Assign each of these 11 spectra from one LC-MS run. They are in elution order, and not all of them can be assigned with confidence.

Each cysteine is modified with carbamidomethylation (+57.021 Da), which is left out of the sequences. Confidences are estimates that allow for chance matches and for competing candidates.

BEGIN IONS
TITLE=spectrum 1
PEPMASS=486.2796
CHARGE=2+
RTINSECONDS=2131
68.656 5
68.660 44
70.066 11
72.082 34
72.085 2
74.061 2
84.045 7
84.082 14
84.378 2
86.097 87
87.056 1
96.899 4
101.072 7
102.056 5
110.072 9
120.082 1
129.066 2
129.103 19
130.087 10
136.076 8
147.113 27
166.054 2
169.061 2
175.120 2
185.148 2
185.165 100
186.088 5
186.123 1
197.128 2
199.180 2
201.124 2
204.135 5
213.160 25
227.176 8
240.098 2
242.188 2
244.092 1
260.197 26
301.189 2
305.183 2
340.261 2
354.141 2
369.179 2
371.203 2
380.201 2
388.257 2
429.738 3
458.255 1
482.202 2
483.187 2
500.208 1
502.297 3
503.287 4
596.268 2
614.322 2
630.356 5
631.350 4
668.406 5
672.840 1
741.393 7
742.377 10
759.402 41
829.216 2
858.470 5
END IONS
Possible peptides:
* LVQQN[Deamidated]QLK - 65%
* LVQQ[Deamidated]NQLK - 20%
* LVQQNQ[Deamidated]LK - 10%
* LVQ[Deamidated]QNQLK - 5%
Peak labels under the best match: 72.08 (Imm-V) | 84.05 (Imm-Q-NH3) | 84.08 (Imm-K-NH3) | 86.10 (Imm-L/I) | 101.07 (Imm-Q) | 129.10 (y1-H2O) | 130.09 (y1-NH3) | 147.11 (y1) | 185.17 (a2) | 213.16 (b2) | 242.19 (y2-H2O) | 244.09 (internal-QN[Deamidated]) | 260.20 (y2) | 380.20 (y6++) | 388.26 (y3) | 429.74 (y7++) | 500.21 (internal-QQN[Deamidated]Q) | 503.29 (y4) | 614.32 (y5-NH3) | 742.38 (y6-NH3) | 759.40 (y6) | 858.47 (y7)

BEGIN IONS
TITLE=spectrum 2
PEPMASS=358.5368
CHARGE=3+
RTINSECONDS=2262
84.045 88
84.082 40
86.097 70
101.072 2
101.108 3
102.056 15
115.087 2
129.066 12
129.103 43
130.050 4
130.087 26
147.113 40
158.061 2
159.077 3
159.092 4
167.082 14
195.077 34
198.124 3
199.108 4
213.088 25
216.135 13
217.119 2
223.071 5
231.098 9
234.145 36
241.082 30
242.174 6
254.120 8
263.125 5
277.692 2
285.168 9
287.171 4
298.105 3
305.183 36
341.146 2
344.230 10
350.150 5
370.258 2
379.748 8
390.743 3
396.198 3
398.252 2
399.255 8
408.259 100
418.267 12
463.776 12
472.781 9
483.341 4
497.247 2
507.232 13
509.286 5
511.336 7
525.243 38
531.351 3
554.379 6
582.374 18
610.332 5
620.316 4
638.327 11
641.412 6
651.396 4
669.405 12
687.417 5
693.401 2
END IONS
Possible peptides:
* EEGARLLASK - 99%
Calculated mass: 1072.5877 Da | Share of listed intensity explained: 76% | Specificity: one end was not made by the enzyme
Peak labels: 84.05 (Imm-E-H2O) | 84.08 (Imm-K-NH3) | 86.10 (Imm-L/I) | 101.07 (internal-GA-CO) | 101.11 (Imm-K) | 102.06 (a1) | 129.07 (internal-GA) | 129.10 (y1-H2O) | 130.09 (y1-NH3) | 147.11 (y1) | 159.08 (internal-AS) | 216.14 (y2-H2O) | 217.12 (y2-NH3) | 231.10 (a2) | 234.15 (y2) | 241.08 (b2-H2O) | 263.13 (b5-H2O++) | 285.17 (internal-GAR) | 287.17 (y3-H2O) | 298.11 (b3-H2O) | 305.18 (y3) | 344.23 (y6++) | 379.75 (y7++) | 398.25 (internal-GARL) | 399.26 (y8-H2O++) | 408.26 (y8++) | 418.27 (y4) | 463.78 (y9-H2O++) | 472.78 (y9++) | 525.24 (b5-H2O) | 531.35 (y5) | 638.33 (b6-H2O)

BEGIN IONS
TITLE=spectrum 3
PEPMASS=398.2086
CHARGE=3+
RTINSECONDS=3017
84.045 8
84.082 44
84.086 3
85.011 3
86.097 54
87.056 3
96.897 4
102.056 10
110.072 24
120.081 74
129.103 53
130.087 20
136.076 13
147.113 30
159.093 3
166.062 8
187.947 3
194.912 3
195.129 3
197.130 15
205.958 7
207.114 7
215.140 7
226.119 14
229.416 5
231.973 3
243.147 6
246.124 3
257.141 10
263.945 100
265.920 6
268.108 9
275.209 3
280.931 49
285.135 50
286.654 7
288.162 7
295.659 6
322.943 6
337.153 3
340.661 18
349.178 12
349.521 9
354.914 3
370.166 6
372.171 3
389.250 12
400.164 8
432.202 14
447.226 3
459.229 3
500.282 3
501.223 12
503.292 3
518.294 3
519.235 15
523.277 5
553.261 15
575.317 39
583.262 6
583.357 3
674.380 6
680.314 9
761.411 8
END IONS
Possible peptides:
* FHFSVGENKK - 99%
Calculated mass: 1191.6037 Da | Share of listed intensity explained: 51% | Specificity: one end was not made by the enzyme
Peak labels: 84.05 (Imm-E-H2O) | 84.08 (Imm-K-NH3) | 87.06 (Imm-N) | 102.06 (Imm-E) | 110.07 (Imm-H) | 120.08 (Imm-F) | 129.10 (y1-H2O) | 130.09 (y1-NH3) | 147.11 (y1) | 195.13 (y3++) | 257.14 (a2) | 275.21 (y2) | 285.14 (b2) | 288.16 (y5++) | 389.25 (y3) | 432.20 (b3) | 500.28 (y4-H2O) | 501.22 (b4-H2O) | 518.29 (y4) | 519.24 (b4) | 523.28 (y9++) | 575.32 (y5) | 674.38 (y6) | 761.41 (y7)

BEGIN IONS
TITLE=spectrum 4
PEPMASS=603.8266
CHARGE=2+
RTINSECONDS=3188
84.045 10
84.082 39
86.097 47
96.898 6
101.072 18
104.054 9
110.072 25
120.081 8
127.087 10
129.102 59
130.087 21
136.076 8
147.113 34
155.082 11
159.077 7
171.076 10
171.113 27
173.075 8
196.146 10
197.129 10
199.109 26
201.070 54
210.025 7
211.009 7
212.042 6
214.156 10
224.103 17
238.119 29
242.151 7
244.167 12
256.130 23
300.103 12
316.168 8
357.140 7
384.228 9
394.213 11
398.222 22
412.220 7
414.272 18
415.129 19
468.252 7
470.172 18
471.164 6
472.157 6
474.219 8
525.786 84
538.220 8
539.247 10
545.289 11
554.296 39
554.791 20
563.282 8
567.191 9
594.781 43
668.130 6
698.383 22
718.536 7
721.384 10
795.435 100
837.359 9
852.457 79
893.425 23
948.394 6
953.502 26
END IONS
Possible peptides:
* VGPTGPP[Oxidation]GNPGLK - 70%
Peak labels: 84.08 (Imm-K-NH3) | 86.10 (Imm-L/I) | 127.09 (internal-GP-CO) | 129.10 (a2) | 130.09 (y1-NH3) | 147.11 (y1) | 155.08 (internal-GP) | 159.08 (internal-TG) | 171.08 (internal-P[Oxidation]G) | 171.11 (internal-GL) | 199.11 (internal-PT) | 238.12 (internal-GPT-H2O) | 256.13 (internal-GPT) | 384.23 (a5) | 394.21 (b5-H2O) | 398.22 (y8++) | 412.22 (b5) | 414.27 (y4) | 468.25 (y10-H2O++) | 525.79 (y11++) | 545.29 (y12-H2O++) | 554.30 (y12++) | 698.38 (y7) | 795.44 (y8) | 852.46 (y9) | 953.50 (y10)

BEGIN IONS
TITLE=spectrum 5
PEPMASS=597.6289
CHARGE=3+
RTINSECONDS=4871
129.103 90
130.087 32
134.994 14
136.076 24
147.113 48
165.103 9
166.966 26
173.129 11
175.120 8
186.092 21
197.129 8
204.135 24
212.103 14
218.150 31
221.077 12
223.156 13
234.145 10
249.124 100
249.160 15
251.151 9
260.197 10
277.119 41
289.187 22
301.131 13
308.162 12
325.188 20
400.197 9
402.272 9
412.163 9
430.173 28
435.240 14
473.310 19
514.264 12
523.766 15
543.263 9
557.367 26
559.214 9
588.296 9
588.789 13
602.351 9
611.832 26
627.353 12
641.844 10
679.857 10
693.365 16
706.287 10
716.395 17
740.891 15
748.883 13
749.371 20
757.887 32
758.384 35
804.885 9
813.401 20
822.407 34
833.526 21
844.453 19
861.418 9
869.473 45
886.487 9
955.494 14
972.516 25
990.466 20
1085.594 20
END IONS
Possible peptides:
* FQ[Deamidated]EYHIQQNEALAAK - 99%
Calculated mass: 1789.8635 Da | Share of listed intensity explained: 63%
Peak labels: 129.10 (y1-H2O) | 130.09 (y1-NH3) | 136.08 (Imm-Y) | 147.11 (y1) | 218.15 (y2) | 223.16 (internal-HI-CO) | 249.12 (a2) | 251.15 (internal-HI) | 277.12 (b2) | 289.19 (y3) | 301.13 (internal-YH) | 402.27 (y4) | 412.16 (internal-EYH-H2O) | 430.17 (internal-EYH) | 473.31 (y5) | 559.21 (internal-Q[Deamidated]EYH) | 602.35 (y6) | 611.83 (y11++) | 693.37 (y12++) | 706.29 (b5) | 716.40 (y7) | 748.88 (y13-H2O++) | 749.37 (y13-NH3++) | 757.89 (y13++) | 758.38 (y13++ isotope) | 813.40 (y14-H2O++) | 822.41 (y14++) | 844.45 (y8) | 955.49 (y9-NH3) | 972.52 (y9) | 1085.59 (y10)

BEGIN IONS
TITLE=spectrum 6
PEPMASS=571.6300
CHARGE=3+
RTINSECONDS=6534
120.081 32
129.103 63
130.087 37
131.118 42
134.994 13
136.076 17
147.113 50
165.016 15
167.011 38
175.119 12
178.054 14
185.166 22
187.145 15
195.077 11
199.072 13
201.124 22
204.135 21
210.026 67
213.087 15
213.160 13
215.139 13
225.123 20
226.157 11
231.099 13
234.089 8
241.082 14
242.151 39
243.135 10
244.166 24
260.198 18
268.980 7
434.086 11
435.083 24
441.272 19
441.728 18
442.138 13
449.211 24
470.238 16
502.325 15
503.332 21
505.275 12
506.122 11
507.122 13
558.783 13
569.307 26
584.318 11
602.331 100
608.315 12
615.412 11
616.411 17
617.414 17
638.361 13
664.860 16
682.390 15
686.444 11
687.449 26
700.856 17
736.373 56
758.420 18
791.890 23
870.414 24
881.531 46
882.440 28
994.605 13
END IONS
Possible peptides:
* LQASW[Dioxidation]VTHGVPPGFGK - 35%
Peak labels: 120.08 (Imm-F) | 129.10 (y1-H2O) | 130.09 (y1-NH3) | 147.11 (y1) | 204.14 (y2) | 225.12 (b2-NH3) | 242.15 (b2) | 505.28 (y5) | 602.33 (y6) | 700.86 (y13++) | 736.37 (y14++) | 758.42 (y8) | 791.89 (y15-NH3++)

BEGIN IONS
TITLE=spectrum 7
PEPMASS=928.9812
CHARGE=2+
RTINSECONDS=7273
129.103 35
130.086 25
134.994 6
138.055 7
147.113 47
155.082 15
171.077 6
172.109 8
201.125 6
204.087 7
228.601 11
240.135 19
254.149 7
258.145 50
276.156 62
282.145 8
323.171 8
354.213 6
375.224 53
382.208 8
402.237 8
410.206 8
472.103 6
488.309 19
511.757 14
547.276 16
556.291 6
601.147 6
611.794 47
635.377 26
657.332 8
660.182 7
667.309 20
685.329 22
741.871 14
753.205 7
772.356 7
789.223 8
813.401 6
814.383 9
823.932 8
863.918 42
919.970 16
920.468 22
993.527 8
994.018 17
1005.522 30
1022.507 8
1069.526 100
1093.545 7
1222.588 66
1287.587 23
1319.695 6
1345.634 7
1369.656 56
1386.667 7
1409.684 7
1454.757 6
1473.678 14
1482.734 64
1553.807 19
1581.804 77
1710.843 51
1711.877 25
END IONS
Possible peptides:
* KPVYDGGSMITGYIVEK - 55%
Peak labels: 129.10 (y1-H2O) | 130.09 (y1-NH3) | 147.11 (y1) | 258.15 (y2-H2O) | 276.16 (y2) | 375.22 (y3) | 488.31 (y4) | 685.33 (b13++) | 741.87 (b14++) | 919.97 (parent-H2O++) | 920.47 (parent-NH3++) | 1369.66 (b13) | 1482.73 (b14) | 1553.81 (a15) | 1581.80 (b15) | 1710.84 (b16)

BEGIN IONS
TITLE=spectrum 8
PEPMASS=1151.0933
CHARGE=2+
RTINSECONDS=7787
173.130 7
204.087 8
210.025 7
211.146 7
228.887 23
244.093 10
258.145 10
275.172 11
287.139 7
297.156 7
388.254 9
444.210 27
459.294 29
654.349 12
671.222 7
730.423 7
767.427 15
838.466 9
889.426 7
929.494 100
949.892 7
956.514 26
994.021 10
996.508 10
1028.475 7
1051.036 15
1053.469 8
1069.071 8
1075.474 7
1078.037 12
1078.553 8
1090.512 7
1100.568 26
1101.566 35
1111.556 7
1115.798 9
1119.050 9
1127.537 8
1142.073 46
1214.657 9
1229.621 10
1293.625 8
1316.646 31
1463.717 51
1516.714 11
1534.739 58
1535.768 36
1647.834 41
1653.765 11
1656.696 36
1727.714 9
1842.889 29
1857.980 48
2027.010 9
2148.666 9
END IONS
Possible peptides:
* VTNEPILAFSQ[Deamidated]GSPERDALQK - 99%
Calculated mass: 2300.1648 Da | Share of listed intensity explained: 71%
Peak labels: 173.13 (a2) | 211.15 (internal-PI) | 244.09 (internal-NE) | 258.15 (y2-NH3) | 275.17 (y2) | 297.16 (b3-H2O) | 388.25 (y3) | 444.21 (b4) | 459.29 (y4) | 654.35 (b6) | 730.42 (y6) | 767.43 (b7) | 838.47 (b8) | 929.49 (y17++) | 956.51 (y8) | 994.02 (y18++) | 1051.04 (y19++) | 1078.04 (b20++) | 1100.57 (y10) | 1101.57 (y20++) | 1142.07 (parent-H2O++) | 1229.62 (y11) | 1316.65 (y12) | 1463.72 (y13) | 1534.74 (y14) | 1647.83 (y15) | 1842.89 (b17) | 1857.98 (y17) | 2027.01 (b19)

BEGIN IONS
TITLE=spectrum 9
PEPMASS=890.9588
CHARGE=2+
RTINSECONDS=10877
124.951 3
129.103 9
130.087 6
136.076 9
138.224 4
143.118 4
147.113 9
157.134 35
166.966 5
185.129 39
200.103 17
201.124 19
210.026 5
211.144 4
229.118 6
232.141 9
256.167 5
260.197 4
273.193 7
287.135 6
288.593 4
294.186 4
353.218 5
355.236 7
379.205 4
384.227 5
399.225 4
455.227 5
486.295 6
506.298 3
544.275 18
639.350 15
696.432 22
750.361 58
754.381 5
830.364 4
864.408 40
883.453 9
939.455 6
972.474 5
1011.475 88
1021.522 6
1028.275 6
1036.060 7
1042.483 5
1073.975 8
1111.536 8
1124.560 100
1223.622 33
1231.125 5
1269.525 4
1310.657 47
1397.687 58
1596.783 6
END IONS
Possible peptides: unassigned

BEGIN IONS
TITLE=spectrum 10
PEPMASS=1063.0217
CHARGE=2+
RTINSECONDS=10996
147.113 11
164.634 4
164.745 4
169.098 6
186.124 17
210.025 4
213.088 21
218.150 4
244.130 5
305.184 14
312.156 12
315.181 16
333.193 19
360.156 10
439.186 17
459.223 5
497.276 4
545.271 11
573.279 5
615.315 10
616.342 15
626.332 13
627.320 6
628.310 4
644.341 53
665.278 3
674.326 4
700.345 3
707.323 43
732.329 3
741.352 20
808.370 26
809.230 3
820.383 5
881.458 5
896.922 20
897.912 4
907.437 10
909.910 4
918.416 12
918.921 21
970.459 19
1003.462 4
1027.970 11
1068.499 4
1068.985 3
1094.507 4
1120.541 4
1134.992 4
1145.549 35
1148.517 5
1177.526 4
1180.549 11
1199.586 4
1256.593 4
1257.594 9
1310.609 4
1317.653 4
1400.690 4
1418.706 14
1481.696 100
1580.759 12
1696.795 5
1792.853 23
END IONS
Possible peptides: no reliable match

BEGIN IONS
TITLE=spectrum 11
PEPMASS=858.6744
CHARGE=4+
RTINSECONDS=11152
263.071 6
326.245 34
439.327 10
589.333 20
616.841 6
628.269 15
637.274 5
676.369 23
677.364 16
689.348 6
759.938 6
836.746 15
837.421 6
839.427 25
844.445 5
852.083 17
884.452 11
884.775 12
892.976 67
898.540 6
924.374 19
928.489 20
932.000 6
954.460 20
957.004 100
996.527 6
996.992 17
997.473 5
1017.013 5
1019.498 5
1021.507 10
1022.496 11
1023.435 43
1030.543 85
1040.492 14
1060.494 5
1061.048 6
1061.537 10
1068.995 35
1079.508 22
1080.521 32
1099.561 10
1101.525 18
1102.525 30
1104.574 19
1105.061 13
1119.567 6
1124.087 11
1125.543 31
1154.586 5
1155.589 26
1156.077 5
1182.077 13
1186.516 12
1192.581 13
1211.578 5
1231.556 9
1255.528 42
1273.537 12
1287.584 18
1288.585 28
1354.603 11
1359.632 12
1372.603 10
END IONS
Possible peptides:
* N[Deamidated]VVGDHADDVYSVFGAPILREGASEEEINLSK - 85%
Calculated mass: 3430.6529 Da | Share of listed intensity explained: 47%
Peak labels: 628.27 (b12-H2O++) | 637.27 (b12++) | 844.45 (y15++) | 884.45 (y16-NH3++) | 892.98 (y16++) | 924.37 (b9) | 928.49 (y17++) | 957.00 (y18++) | 1023.44 (b10) | 1030.54 (y19++) | 1102.53 (y10-NH3) | 1119.57 (y10) | 1186.52 (b11) | 1192.58 (b23++) | 1255.53 (b12-H2O) | 1273.54 (b12) | 1288.59 (y12-NH3) | 1354.60 (b13-H2O) | 1372.60 (b13)

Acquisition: Sample species: Mus musculus. Proteins extracted in 4% SDS, acetone precipitated, reduced/alkylated, LysC/trypsin digested, SDB-RPS StageTip desalted; Easy nLC 1000 with 50 cm C18 column, 240 min gradient, Q Exactive Plus DDA top10 HCD; MaxQuant LFQ. The digest was prepared with trypsin. Fragmentation technique: HCD.